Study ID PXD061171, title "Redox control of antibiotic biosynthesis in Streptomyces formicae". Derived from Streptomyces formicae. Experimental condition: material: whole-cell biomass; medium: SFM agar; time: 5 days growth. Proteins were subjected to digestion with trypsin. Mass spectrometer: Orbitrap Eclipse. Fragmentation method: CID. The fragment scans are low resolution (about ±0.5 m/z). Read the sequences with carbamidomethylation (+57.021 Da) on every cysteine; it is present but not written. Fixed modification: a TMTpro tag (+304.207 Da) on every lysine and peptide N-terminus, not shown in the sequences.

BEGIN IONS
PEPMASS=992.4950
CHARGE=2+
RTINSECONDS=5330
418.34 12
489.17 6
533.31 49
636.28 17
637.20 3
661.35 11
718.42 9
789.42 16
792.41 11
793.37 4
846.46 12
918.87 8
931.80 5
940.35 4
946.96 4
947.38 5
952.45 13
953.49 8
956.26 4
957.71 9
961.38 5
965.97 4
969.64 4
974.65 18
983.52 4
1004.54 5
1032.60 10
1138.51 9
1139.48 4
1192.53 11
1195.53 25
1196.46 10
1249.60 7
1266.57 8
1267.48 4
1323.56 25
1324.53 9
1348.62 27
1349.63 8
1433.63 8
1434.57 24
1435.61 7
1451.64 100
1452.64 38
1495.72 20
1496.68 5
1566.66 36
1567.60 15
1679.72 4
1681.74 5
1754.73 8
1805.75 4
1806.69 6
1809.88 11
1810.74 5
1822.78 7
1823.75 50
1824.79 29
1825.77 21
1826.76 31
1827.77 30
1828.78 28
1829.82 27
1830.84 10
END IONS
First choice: LDQGAGWCGVFWQR
Chance of being right: 99%
Monoisotopic mass: 1982.9746 Da
Mass error: +0.4 ppm
Share of listed intensity explained: 65%
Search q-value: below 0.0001
Protein: UL36 very large tegument protein (KY5_6700, A0A291QJH9)
Residues: 8-21
Organism: Streptomyces formicae
Order taken from the database: none
Interpreted peaks:
1451.64,y12
533.31,b2
1452.64,y12 isotope
1566.66,y13
1348.62,b10
1195.53,y9
1323.56,y11
1434.57,y12-NH3
1495.72,b11
636.28,y4
789.42,b5
1567.60,y13 isotope
952.45,y7
846.46,b6
418.34,b1
661.35,b3
1192.53,b8
792.41,y6
1809.88,b13
1032.60,b7
1196.46,y9 isotope
1324.53,y11 isotope
1138.51,y8
718.42,b4
1266.57,y10
953.49,y7 isotope
1433.63,y12-H2O
1349.63,b10 isotope
1249.60,b9
1435.61,y12-NH3 isotope
489.17,y3
1681.74,b12
1004.54,a7
1496.68,b11 isotope
1810.74,b13 isotope
1267.48,y10 isotope
1139.48,y8 isotope
793.37,y6 isotope
983.52,parent-H2O²⁺
637.20,y4 isotope